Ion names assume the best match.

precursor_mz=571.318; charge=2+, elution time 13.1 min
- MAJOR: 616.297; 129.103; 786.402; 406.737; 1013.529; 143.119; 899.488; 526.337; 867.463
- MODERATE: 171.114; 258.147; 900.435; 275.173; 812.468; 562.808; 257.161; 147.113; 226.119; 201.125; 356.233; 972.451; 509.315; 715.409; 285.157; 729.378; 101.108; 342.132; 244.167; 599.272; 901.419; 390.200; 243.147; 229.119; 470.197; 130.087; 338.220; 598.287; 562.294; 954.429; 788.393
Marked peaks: 101.108 is a1, 129.103 is y1-H2O, 130.087 is y1-NH3, 143.119 is LG-CO internal, 147.113 is y1, 171.114 is LG internal, 226.119 is b2-NH3, 243.147 is b2, 257.161 is y2-H2O, 258.147 is y2-NH3, 275.173 is y2, 285.157 is NLG internal, 338.220 is b3-H2O, 342.132 is PED internal, 356.233 is b3, 390.200 is y3, 509.315 is b5-NH3, 526.337 is b5, 562.808 is precursor-NH3 2+, 598.287 is y5-H2O, 599.272 is y5-NH3, 616.297 is y5, 729.378 is y6, 786.402 is y7, 867.463 is b8, 899.488 is y8, 1013.529 is y9
Sequence: KNLGLPEDQK, 0.99
Modifications: none; Elemental formula: C49H84N14O17; Matched intensity: 78%; Bonds covered: 8 of 9; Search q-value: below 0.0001; Protein: Transketolase (tkt, A0A4P6HQN8); Residues whose order the peaks leave open: P6-E7

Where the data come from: Sample conditions: material: cells; genotype: wild type; treatment: electron donor: methanol; dose: 20 mM; medium: sulfate basal medium with cobalt and vitamin B12; time: mid-exponential phase. The enzyme used for digestion was trypsin. Note that the data were acquired on Orbitrap Exploris 480 with HCD fragmentation.